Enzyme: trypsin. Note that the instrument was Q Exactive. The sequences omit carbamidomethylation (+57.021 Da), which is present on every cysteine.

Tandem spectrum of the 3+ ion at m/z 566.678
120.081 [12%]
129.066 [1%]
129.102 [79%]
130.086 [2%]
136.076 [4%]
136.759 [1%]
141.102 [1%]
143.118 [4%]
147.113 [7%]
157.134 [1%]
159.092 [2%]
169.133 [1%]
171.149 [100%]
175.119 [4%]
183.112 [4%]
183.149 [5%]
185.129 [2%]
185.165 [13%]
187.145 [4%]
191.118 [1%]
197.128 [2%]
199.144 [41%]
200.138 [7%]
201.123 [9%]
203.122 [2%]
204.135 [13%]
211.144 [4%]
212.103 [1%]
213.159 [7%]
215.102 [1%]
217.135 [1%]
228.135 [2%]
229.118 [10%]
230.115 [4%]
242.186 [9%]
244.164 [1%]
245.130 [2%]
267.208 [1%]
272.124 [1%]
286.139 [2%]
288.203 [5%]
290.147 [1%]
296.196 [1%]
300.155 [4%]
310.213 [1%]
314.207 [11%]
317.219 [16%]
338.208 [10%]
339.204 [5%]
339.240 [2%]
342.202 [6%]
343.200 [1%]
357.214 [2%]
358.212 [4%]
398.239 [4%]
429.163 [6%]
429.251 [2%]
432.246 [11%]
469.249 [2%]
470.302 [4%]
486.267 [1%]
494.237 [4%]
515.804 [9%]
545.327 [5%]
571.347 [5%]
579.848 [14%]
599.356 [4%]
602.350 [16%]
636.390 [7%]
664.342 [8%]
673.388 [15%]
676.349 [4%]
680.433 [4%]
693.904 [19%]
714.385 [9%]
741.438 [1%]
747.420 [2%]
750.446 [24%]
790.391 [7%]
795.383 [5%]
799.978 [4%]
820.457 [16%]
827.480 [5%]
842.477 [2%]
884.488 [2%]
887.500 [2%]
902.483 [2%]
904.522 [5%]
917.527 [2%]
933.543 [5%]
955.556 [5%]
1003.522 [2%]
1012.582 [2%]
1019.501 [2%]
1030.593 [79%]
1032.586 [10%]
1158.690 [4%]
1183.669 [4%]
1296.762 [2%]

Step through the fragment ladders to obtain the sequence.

The precursor ion (m/z 566.678, charge 3+) has a neutral mass of 1697.012 Da.

y ladder, read from the C-terminal end, beginning with water plus a proton (19.018):
y1 147.113: +128.095 = K
y2 204.135: +57.022 = G
y3 317.219: +113.084 = L/I
y4 432.246: +115.027 = D
y5 545.327: +113.081 = L/I
y6 602.350: +57.023 = G
y7 673.388: +71.038 = A
y8 820.457: +147.069 = F
y9 933.543: +113.086 = L/I
y10 1030.593: +97.050 = P
y11 1158.690: +128.097 = K
Remaining mass between the last y ion and MH+: 539.33 = unidentified residues

Partial sequence: <539.33>KPLFAGLDLGK. L = Leu or Ile.

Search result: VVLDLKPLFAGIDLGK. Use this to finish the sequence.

539.33 = VVLDL (calculated 539.332)
Whole peptide: calculated 1697.013 Da, measured 1697.012.

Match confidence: confident
Marked peaks:
mz,ion
120.081,imm. F
129.066,internal-AG
129.102,y1-H2O
130.086,y1-NH3
147.113,y1
171.149,a2
183.149,internal-PL-CO
185.165,internal-VL-CO
199.144,b2
201.123,internal-LD-CO
204.135,y2
211.144,internal-PL
213.159,internal-VL
229.118,internal-LD
242.186,internal-LK
286.139,internal-GID
317.219,y3
339.240,internal-LKP
342.202,internal-LDL
357.214,internal-DLK
358.212,internal-PLF
429.251,internal-PLFA
432.246,y4
515.804,y10 2+
545.327,y5
579.848,y11 2+
599.356,internal-PLFAGI
602.350,y6
636.390,y12 2+
673.388,y7
693.904,y13 2+
741.438,y14-H2O 2+
750.446,y14 2+
799.978,y15 2+
820.457,y8
933.543,y9
1012.582,y10-H2O
1030.593,y10
1158.690,y11